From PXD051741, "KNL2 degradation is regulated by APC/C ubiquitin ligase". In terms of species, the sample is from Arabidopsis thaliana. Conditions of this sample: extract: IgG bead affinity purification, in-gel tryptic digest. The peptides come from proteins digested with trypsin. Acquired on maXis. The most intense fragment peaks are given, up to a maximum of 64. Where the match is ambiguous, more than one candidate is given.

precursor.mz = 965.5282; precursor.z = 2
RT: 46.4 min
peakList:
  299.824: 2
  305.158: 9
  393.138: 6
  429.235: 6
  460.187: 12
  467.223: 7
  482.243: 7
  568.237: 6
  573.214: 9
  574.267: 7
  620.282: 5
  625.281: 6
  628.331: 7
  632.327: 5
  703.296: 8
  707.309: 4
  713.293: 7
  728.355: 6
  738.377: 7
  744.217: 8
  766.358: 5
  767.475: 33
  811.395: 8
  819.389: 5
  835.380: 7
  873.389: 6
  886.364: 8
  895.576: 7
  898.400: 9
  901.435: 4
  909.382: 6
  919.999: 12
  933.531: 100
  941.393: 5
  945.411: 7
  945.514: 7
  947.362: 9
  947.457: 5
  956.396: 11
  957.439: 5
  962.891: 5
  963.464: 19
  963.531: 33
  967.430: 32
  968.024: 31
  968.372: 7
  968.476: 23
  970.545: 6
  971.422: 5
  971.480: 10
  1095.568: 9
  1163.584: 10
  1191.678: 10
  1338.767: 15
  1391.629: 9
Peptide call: M(ox)MLTVDQSLKPISVPVR
Certainty: 55%
Other contenders: MM(ox)LTVDQSLKPISVPVR, probability 35%
The peaks do not settle the modification site.
Peak labels (top candidate): precursor-CH4SO++ at 933.531, y7 at 767.475, y12 at 1338.767, b10 at 1163.584, b7 at 835.380, b5-H2O at 574.267, y8 at 895.576, b6 at 707.309